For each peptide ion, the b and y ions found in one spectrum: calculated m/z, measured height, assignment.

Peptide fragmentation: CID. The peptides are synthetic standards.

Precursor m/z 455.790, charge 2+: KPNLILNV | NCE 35
397.250: 100 [b7^2]
679.450: 87 [b6]
793.493: 82 [b7]
566.366: 58 [b5]
232.129: 40 [y2]
345.213: 28 [y3]
340.198: 11 [b3]
226.155: 9 [b2]
227.145: 6 [b4^2]
685.424: 6 [y6]
571.381: 3 [y5]
283.687: 1 [b5^2]

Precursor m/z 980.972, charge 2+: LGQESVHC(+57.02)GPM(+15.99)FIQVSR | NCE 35
1347.630: 100 [y11]
1210.571: 92 [y10]
1050.540: 75 [y9]
751.373: 58 [b7]
911.404: 58 [b8]
489.278: 25 [y4]
968.425: 25 [b9]
1472.666: 25 [b13]
602.362: 17 [y5]
674.318: 17 [y11^2]
723.853: 17 [y12^2]
749.430: 17 [y6]
767.369: 17 [y13^2]
831.890: 8 [y14^2]
893.916: 8 [b16^2]
924.430: 8 [y16^2]
993.519: 8 [y8]
1359.582: 8 [b12]
1446.698: 8 [y12]
1600.725: 8 [b14]
1699.793: 8 [b15]

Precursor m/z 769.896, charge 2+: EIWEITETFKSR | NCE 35
868.452: 100 [y7]
648.833: 88 [y10^2]
981.536: 53 [y8]
638.362: 31 [y5]
1110.579: 27 [y9]
558.256: 21 [b4]
537.314: 13 [y4]
1296.658: 13 [y10]
639.324: 12 [b10^2]
429.213: 9 [b3]
555.793: 7 [y9^2]
262.151: 6 [y2]
390.246: 6 [y3]
671.340: 6 [b5]
705.375: 6 [y11^2]
491.272: 5 [y8^2]
384.206: 3 [y6^2]
243.134: 2 [b2]
901.430: 2 [b7]
1002.478: 2 [b8]
1364.673: 2 [b11]

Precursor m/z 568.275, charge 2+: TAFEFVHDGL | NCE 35
482.232: 100 [y8^2]
963.457: 95 [y8]
687.346: 48 [y6]
816.389: 40 [y7]
540.278: 31 [y5]
441.209: 30 [y4]
502.727: 17 [b9^2]
695.340: 15 [b6]
449.203: 13 [b4]
173.092: 10 [b2]
320.160: 10 [b3]
832.399: 9 [b7]
1004.447: 9 [b9]
596.271: 8 [b5]
517.751: 3 [y9^2]
304.150: 2 [y3]
474.217: 2 [b8^2]
947.426: 2 [b8]
1034.494: 2 [y9]

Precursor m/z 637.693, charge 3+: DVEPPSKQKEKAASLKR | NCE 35
784.468: 100 [y14^2]
579.851: 18 [y10^2]
735.941: 14 [y13^2]
848.989: 10 [y15^2]
868.981: 10 [b16^2]
645.404: 8 [y6]
574.367: 7 [y5]
625.283: 5 [b6]
215.103: 4 [b2]
773.499: 4 [y7]
503.330: 3 [y4]
687.415: 3 [y12^2]
804.933: 3 [b15^2]
344.145: 2 [b3]
387.253: 2 [y7^2]
569.791: 2 [b10^2]
669.357: 2 [b12^2]
704.875: 2 [b13^2]
902.542: 2 [y8]
451.775: 1 [y8^2]
538.251: 1 [b5]
1009.531: 1 [b9]

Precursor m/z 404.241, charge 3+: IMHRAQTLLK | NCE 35
483.796: 100 [y8^2]
549.316: 61 [y9^2]
476.263: 15 [b8^2]
532.805: 8 [b9^2]
474.329: 7 [y4]
245.132: 6 [b2]
369.197: 6 [b6^2]
415.266: 5 [y7^2]
147.113: 4 [y1]
382.191: 4 [b3]
419.721: 4 [b7^2]
305.168: 3 [b5^2]
737.388: 3 [b6]
130.602: 2 [y2^2]
301.697: 2 [y5^2]
609.329: 2 [b5]
237.668: 1 [y4^2]
260.197: 1 [y2]
269.650: 1 [b4^2]
337.216: 1 [y6^2]
373.281: 1 [y3]
951.519: 1 [b8]

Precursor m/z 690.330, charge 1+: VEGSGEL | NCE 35
559.236: 100 [b6]
462.219: 72 [y5]
430.193: 25 [b5]
373.172: 21 [b4]
286.140: 12 [b3]
229.118: 10 [b2]
591.262: 10 [y6]
405.198: 9 [y4]
318.166: 3 [y3]
261.145: 2 [y2]

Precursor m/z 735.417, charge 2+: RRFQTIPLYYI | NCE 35
588.336: 100 [b4]
669.870: 62 [b10^2]
506.806: 48 [b8^2]
668.365: 47 [y5]
802.468: 32 [b6]
295.165: 15 [y2]
450.264: 15 [b7^2]
689.384: 14 [b5]
571.313: 8 [y4]
1175.668: 8 [b9]
781.449: 7 [y6]
1012.605: 7 [b8]
458.229: 5 [y3]
657.366: 5 [y10^2]
313.210: 3 [b2]
401.738: 3 [b6^2]
1313.725: 3 [y10]
345.196: 2 [b5^2]
899.521: 2 [b7]
460.278: 1 [b3]

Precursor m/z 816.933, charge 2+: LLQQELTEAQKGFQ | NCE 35
743.899: 100 [b13^2]
678.357: 55 [y6]
1486.790: 55 [b13]
908.447: 49 [y8]
670.364: 38 [b12^2]
703.849: 32 [y12^2]
479.261: 30 [y4]
807.400: 29 [y7]
1154.605: 27 [b10]
1021.531: 26 [y9]
955.509: 24 [b8]
725.419: 23 [b6]
1026.547: 22 [b9]
607.320: 21 [y5]
612.335: 16 [b5]
1150.574: 14 [y10]
1282.700: 14 [b11]
1339.722: 14 [b12]
760.391: 12 [y13^2]
1278.632: 11 [y11]
294.145: 7 [y2]
351.166: 7 [y3]
826.467: 7 [b7]
483.293: 5 [b4]
355.234: 4 [b3]
641.854: 4 [b11^2]
454.727: 2 [y8^2]
639.820: 2 [y11^2]
1406.691: 2 [y12]
404.203: 1 [y7^2]

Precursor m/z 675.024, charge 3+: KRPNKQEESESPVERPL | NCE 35
710.420: 100 [y6]
657.326: 83 [b11^2]
613.810: 70 [b10^2]
797.452: 65 [y7]
613.367: 52 [y5]
897.958: 35 [b15^2]
505.773: 30 [b8^2]
869.934: 26 [y15^2]
1013.526: 26 [y9]
926.494: 22 [y8]
514.298: 17 [y4]
624.394: 17 [b5]
312.701: 13 [b5^2]
355.713: 13 [y6^2]
549.289: 13 [b9^2]
755.386: 13 [b13^2]
819.908: 13 [b14^2]
285.203: 9 [b2]
385.256: 9 [y3]
441.251: 9 [b7^2]
496.299: 9 [b4]
764.386: 9 [y13^2]
881.495: 9 [b7]
1142.569: 9 [y10]
376.730: 4 [b6^2]
399.229: 4 [y7^2]
636.309: 4 [y11^2]
752.453: 4 [b6]

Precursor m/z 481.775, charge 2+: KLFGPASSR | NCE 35
721.363: 100 [y7]
834.447: 58 [y8]
574.294: 33 [y6]
517.273: 17 [y5]
242.186: 8 [b2]
389.255: 6 [b3]
446.276: 6 [b4]
361.185: 3 [y7^2]
417.727: 3 [y8^2]
349.183: 2 [y3]
259.140: 1 [y5^2]
614.366: 1 [b6]
788.430: 1 [b8]

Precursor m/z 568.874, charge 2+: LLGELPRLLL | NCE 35
611.424: 100 [y5]
910.572: 96 [y8]
503.326: 72 [b9^2]
526.324: 37 [b5]
724.508: 34 [y6]
227.175: 25 [b2]
413.239: 22 [b4]
446.784: 21 [b8^2]
892.561: 15 [b8]
512.332: 9 [y9^2]
1005.646: 8 [b9]
779.477: 7 [b7]
853.551: 5 [y7]
284.197: 4 [b3]
455.790: 4 [y8^2]
245.186: 3 [y2]
1023.656: 3 [y9]
514.371: 2 [y4]
390.242: 1 [b7^2]
623.376: 1 [b6]

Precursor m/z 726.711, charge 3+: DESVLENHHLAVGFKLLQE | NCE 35
874.478: 100 [y15^2]
967.528: 67 [y17^2]
623.297: 61 [b11^2]
673.304: 53 [b6]
834.472: 47 [y7]
924.406: 39 [b8]
952.007: 36 [b17^2]
672.831: 32 [b12^2]
587.778: 31 [b10^2]
933.540: 31 [y8]
701.341: 28 [b13^2]
817.936: 28 [y14^2]
1004.578: 27 [y9]
1016.037: 27 [b18^2]
895.465: 23 [b16^2]
696.393: 22 [y12^2]
753.415: 22 [y13^2]
774.876: 16 [b14^2]
777.451: 15 [y6]
531.236: 14 [b9^2]
630.382: 13 [y5]
1061.465: 13 [b9]
245.077: 9 [b2]
787.347: 9 [b7]
627.864: 8 [y11^2]
332.109: 7 [b3]
502.287: 7 [y4]
559.334: 7 [y10^2]
838.923: 7 [b15^2]
276.119: 5 [y2]
544.261: 5 [b5]
1117.662: 5 [y10]
389.203: 4 [y3]
431.177: 4 [b4]
462.707: 3 [b8^2]
467.274: 3 [y8^2]
1174.549: 3 [b10]
1245.586: 3 [b11]
1254.720: 3 [y11]
1344.654: 3 [b12]
315.695: 2 [y5^2]